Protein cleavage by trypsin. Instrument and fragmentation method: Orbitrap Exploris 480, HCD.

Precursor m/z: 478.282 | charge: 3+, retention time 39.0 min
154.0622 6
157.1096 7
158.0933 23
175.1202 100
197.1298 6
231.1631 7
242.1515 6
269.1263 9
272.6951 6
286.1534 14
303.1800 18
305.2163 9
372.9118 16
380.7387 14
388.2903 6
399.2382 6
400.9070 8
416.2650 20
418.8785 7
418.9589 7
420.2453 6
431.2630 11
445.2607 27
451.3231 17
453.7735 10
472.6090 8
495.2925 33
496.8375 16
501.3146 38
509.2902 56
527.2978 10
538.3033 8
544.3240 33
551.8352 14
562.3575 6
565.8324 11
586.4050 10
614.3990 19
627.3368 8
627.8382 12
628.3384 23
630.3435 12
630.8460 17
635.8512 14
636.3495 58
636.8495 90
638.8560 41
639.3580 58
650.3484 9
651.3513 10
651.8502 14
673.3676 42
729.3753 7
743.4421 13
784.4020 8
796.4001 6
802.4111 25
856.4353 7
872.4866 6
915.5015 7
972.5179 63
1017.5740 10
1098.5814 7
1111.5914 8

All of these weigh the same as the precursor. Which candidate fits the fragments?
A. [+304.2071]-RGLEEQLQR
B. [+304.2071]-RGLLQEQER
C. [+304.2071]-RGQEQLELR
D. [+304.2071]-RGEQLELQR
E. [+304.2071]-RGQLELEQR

A, which is [+304.2071]-RGLEEQLQR. b and y ions that find a matching peak: 14 for A, 6 for B, 4 for C, 9 for D and 7 for E.

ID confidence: 99%
Fragment assignments: 157.11 is y1-H2O | 158.09 is y1-NH3 | 175.12 is y1 | 231.16 is b1++ | 242.15 is internal-QL | 286.15 is y2-NH3 | 303.18 is y2 | 305.22 is intact tag | 380.74 is b4++ | 399.24 is y3-NH3 | 416.27 is y3 | 445.26 is b5++ | 472.61 is parent-NH3+++ | 501.31 is b2-NH3 | 509.29 is b6++ | 527.30 is y4-NH3 | 544.32 is y4 | 565.83 is b7++ | 614.40 is b3-NH3 | 673.37 is y5 | 743.44 is b4-NH3 | 784.40 is y6-H2O | 802.41 is y6 | 872.49 is b5-NH3 | 915.50 is y7 | 972.52 is y8 | 1017.57 is b6